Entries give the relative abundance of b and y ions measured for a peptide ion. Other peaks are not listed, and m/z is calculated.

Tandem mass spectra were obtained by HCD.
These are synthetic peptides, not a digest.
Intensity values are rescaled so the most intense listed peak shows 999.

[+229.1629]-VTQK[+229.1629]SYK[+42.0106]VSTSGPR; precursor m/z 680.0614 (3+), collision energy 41
668.405, 999 [b7++]
329.239, 809 [b1+]
583.353, 450 [b6++]
855.473, 440 [y13++]
1123.574, 440 [y10+]
175.119, 430 [y1+]
703.373, 400 [y7+]
604.305, 370 [y6+]
501.821, 290 [b5++]
717.940, 290 [b8++]
430.286, 280 [b2+]
416.225, 260 [y4+]
558.345, 260 [b3+]
329.193, 250 [y3+]
873.479, 250 [y8+]
458.305, 230 [b4++]
761.456, 190 [b9++]
272.172, 180 [y2+]
1036.542, 180 [y9+]
517.273, 170 [y5+]
932.533, 110 [b13++]
740.920, 70 [y11++]
804.949, 70 [y12++]
811.980, 60 [b10++]

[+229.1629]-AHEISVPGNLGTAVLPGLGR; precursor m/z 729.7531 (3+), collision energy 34
499.299, 999 [y5+]
866.493, 999 [b6+]
940.557, 799 [y10+]
767.425, 576 [b5+]
384.216, 552 [b5++]
711.451, 470 [y7+]
612.383, 447 [y6+]
782.488, 376 [y8+]
624.351, 317 [b10++]
567.309, 306 [b3+]
652.862, 282 [b11++]
680.393, 282 [b4+]
340.700, 270 [b4++]
661.383, 270 [y14++]
567.809, 259 [b9++]
883.536, 259 [y9+]
1321.759, 247 [y14+]
284.158, 176 [b3++]
438.266, 141 [b2+]
482.277, 106 [b7++]
1053.641, 106 [y11+]
433.750, 94 [b6++]
510.787, 71 [b8++]
1224.706, 71 [y13+]
232.140, 59 [y2+]
703.385, 59 [b12++]
1134.610, 59 [b9+]
175.119, 47 [y1+]
402.246, 47 [y4+]
738.904, 47 [b13++]
250.153, 35 [y5++]
301.207, 35 [b1+]
1020.568, 35 [b8+]
1167.684, 35 [y12+]
219.637, 24 [b2++]
710.917, 24 [y15++]
788.438, 24 [b14++]
345.224, 12 [y3+]
442.272, 12 [y9++]
1247.695, 12 [b10+]

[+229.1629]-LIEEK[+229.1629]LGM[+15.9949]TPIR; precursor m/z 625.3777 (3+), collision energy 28
175.119, 999 [y1+]
343.254, 500 [b1+]
536.344, 500 [b5++]
580.855, 500 [y8++]
592.886, 500 [b6++]
645.376, 500 [y9++]
745.439, 500 [b9++]
766.439, 500 [y11++]
850.507, 500 [b11++]

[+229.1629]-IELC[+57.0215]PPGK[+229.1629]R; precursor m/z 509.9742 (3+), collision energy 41
472.297, 999 [b2+]
585.381, 669 [b3+]
783.504, 410 [y5+]
745.412, 400 [b4+]
175.119, 330 [y1+]
392.256, 310 [y5++]
343.254, 280 [b1+]
593.334, 280 [y8++]
528.813, 160 [y7++]
943.534, 150 [y6+]
1185.661, 90 [y8+]
1056.619, 80 [y7+]
343.729, 30 [y4++]
589.398, 30 [y3+]
996.539, 10 [b7+]

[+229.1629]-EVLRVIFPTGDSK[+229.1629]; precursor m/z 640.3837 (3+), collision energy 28
728.922, 999 [b11++]
463.308, 689 [y2+]
833.457, 679 [y6+]
543.847, 360 [b7++]
417.232, 290 [y6++]
635.356, 290 [y4+]
736.404, 210 [y5+]
780.969, 200 [y12++]
364.237, 190 [b4++]
980.525, 190 [y7+]
470.313, 170 [b6++]
1086.687, 140 [b7+]
490.766, 120 [y7++]
359.213, 110 [b1+]
376.276, 90 [y1+]
642.898, 90 [b9++]
458.281, 80 [b2+]
592.374, 80 [b8++]
939.619, 80 [b6+]
1192.677, 60 [y9+]
413.771, 50 [b5++]
571.365, 50 [b3+]
578.335, 50 [y3+]
772.438, 50 [b12++]
1093.609, 50 [y8+]
1456.836, 50 [b11+]
671.408, 40 [b10++]
731.435, 40 [y11++]
674.893, 30 [y10++]

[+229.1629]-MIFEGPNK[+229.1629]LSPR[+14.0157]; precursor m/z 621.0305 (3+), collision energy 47
361.211, 999 [b1+]
474.295, 629 [b2+]
189.135, 370 [y1+]
621.363, 370 [b3+]
807.427, 220 [b5+]
750.406, 210 [b4+]
286.187, 140 [y2+]
556.343, 130 [y8++]
373.219, 110 [y3+]
688.394, 100 [b8++]
486.303, 70 [y4+]
1111.678, 70 [y8+]
1387.790, 70 [y10+]
1240.721, 60 [y9+]
620.864, 50 [y9++]
1018.523, 50 [b7+]

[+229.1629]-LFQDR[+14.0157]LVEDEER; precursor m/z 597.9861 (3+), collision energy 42
175.119, 999 [y1+]
343.254, 999 [b1+]
304.162, 799 [y2+]
490.323, 749 [b2+]
733.408, 749 [b4+]
530.275, 709 [y8++]
680.377, 589 [b9++]
433.204, 559 [y3+]
618.381, 430 [b3+]
677.274, 330 [y5+]
776.342, 310 [y6+]
725.352, 290 [y11++]
548.231, 270 [y4+]
452.266, 260 [b5++]
889.426, 230 [y7+]
744.898, 160 [b10++]
622.864, 130 [b8++]
558.342, 70 [b7++]
508.808, 60 [b6++]
809.420, 50 [b11++]
587.789, 40 [y9++]
651.818, 40 [y10++]

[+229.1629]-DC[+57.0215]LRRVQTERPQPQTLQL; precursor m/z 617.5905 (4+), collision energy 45
132.102, 999 [y1+]
345.197, 889 [b1+]
547.633, 410 [b11+++]
622.670, 340 [b13+++]
505.228, 230 [b2+]
665.357, 210 [b14+++]
463.249, 180 [b9+++]
590.319, 180 [b12+++]
694.369, 160 [b9++]
387.710, 100 [b4++]
465.761, 100 [b5++]
515.295, 100 [b6++]
618.312, 100 [b3+]
699.039, 90 [b15+++]
260.160, 80 [y2+]
310.843, 60 [b5+++]
774.413, 60 [b4+]
820.946, 60 [b11++]
736.734, 40 [b16+++]
708.388, 30 [y17+++]
420.234, 20 [b8+++]
565.316, 20 [y14+++]
605.333, 20 [y10++]
629.848, 20 [b8++]

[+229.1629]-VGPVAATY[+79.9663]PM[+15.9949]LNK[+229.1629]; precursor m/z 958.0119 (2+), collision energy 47
329.239, 999 [b1+]
386.260, 889 [b2+]
582.381, 639 [b4+]
653.418, 599 [b5+]
376.276, 589 [y1+]
490.319, 440 [y2+]
724.456, 360 [b6+]
603.403, 260 [y3+]
825.503, 200 [b7+]
483.313, 160 [b3+]
1068.533, 40 [b8+]
847.491, 20 [y5+]

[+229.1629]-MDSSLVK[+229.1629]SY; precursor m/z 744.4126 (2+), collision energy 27
1012.588, 999 [y7+]
476.238, 969 [b2+]
610.360, 899 [b7++]
653.876, 659 [b8++]
862.454, 450 [b6+]
1127.615, 380 [y8+]
626.371, 370 [y3+]
763.386, 340 [b5+]
725.440, 280 [y4+]
361.211, 260 [b1+]
563.270, 200 [b3+]
925.556, 170 [y6+]
650.302, 160 [b4+]
838.524, 160 [y5+]
182.081, 100 [y1+]

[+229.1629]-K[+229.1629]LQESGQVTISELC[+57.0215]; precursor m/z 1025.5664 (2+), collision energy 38
615.366, 999 [b7++]
664.901, 470 [b8++]
715.424, 350 [b9++]
179.048, 310 [y1+]
292.133, 160 [y2+]
587.428, 130 [b1+]
1229.725, 110 [b7+]
700.512, 50 [b2+]
815.482, 50 [b11++]
828.571, 50 [b3+]
957.613, 50 [b4+]
771.966, 40 [b10++]
1101.667, 40 [b6+]
1328.794, 40 [b8+]
1044.645, 30 [b5+]
1429.842, 20 [b9+]
880.004, 10 [b12++]

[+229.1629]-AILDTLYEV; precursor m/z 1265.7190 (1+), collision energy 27
856.534, 999 [b6+]
642.402, 849 [b4+]
1019.597, 739 [b7+]
1148.640, 739 [b8+]
743.450, 539 [b5+]
414.291, 330 [b2+]
527.375, 320 [b3+]
301.207, 130 [b1+]
410.192, 10 [y3+]
965.519, 10 [y8+]